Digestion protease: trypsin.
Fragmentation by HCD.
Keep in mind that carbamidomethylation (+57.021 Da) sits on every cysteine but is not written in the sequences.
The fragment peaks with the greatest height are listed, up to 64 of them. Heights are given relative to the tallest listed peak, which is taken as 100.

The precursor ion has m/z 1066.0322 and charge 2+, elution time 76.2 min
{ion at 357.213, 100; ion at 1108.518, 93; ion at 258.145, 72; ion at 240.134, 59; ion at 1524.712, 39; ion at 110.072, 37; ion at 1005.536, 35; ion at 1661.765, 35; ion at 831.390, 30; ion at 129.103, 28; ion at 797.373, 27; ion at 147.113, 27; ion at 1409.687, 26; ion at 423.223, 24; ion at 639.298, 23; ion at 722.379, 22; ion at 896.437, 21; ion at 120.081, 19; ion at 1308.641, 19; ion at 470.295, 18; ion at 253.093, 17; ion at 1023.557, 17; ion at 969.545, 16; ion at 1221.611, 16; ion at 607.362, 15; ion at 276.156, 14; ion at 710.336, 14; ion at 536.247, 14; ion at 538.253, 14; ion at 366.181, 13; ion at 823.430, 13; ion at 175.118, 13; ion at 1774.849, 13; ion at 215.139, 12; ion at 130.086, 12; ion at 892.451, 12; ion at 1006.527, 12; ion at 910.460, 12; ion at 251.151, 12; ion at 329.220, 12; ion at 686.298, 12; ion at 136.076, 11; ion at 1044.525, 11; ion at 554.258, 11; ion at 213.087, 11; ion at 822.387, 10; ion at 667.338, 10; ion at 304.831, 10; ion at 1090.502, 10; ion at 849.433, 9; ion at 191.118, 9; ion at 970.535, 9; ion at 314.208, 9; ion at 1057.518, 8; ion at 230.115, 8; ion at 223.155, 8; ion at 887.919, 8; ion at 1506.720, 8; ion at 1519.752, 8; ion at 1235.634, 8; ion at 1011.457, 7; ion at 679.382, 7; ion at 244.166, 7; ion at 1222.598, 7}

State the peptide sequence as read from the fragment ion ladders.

Precursor m/z = 1066.0322, charge = 2+, neutral mass = 2130.050 Da.

The y series goes from the C-terminus, and its starting value is water plus a proton (19.018):
y1 147.113: +128.095 = K
y2 276.156: +129.043 = E
y3 423.223: +147.067 = F
y4 538.253: +115.030 = D
y5 639.298: +101.045 = T
y6 710.336: +71.038 = A
y7 797.373: +87.037 = S
y8 896.437: +99.064 = V
y9 1011.457: +115.020 = D
y10 1108.518: +97.061 = P
y11 1221.611: +113.093 = L/I
y12 1308.641: +87.030 = S
y13 1409.687: +101.046 = T
y14 1524.712: +115.025 = D
y15 1661.765: +137.053 = H
y16 1774.849: +113.084 = L/I
MH+ minus the last y ion: 356.21 = a gap of unknown composition

Beginning at a proton (1.007), read the b ions from the N-terminus:
b2 258.145: +257.138 = maybe E + K, or R + T; order not shown
b3 357.213: +99.068 = V
b4 470.295: +113.082 = L/I
b5 607.362: +137.067 = H
b6 722.379: +115.017 = D
b7 823.430: +101.051 = T
b8 910.460: +87.030 = S
b9 1023.557: +113.097 = L/I
b11 1235.634: +212.077 = maybe D + P; order not shown

That gives [257.138]VLHDTSLPDVSATDFEK; these steps do not settle the rest. L is written for L/I.

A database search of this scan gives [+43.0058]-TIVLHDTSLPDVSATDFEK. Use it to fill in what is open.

- [+43.0058]-TI: calculated 257.138, observed 257.138
Its calculated mass is 2130.048 Da, and the precursor gives 2130.050.

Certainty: very strong, 99%
Marked peaks:
- 110.072: H immonium
- 120.081: F immonium
- 129.103: y(1)-H2O
- 130.086: y(1)-NH3
- 147.113: y(1)
- 213.087: PD internal
- 223.155: LH-CO internal
- 240.134: b(2)-H2O
- 251.151: LH internal
- 253.093: HD internal
- 258.145: b(2)
- 276.156: y(2)
- 329.220: a(3)
- 357.213: b(3)
- 366.181: LHD internal
- 423.223: y(3)
- 470.295: b(4)
- 538.253: y(4)
- 607.362: b(5)
- 639.298: y(5)
- 710.336: y(6)
- 722.379: b(6)
- 797.373: y(7)
- 822.387: y(15)-H2O++
- 823.430: b(7)
- 831.390: y(15)++
- 887.919: y(16)++
- 892.451: b(8)-H2O
- 896.437: y(8)
- 910.460: b(8)
- 1005.536: b(9)-H2O
- 1011.457: y(9)
- 1023.557: b(9)
- 1057.518: precursor-NH3++
- 1090.502: y(10)-H2O
- 1108.518: y(10)
- 1221.611: y(11)
- 1235.634: b(11)
- 1308.641: y(12)
- 1409.687: y(13)
- 1506.720: y(14)-H2O
- 1524.712: y(14)
- 1661.765: y(15)
- 1774.849: y(16)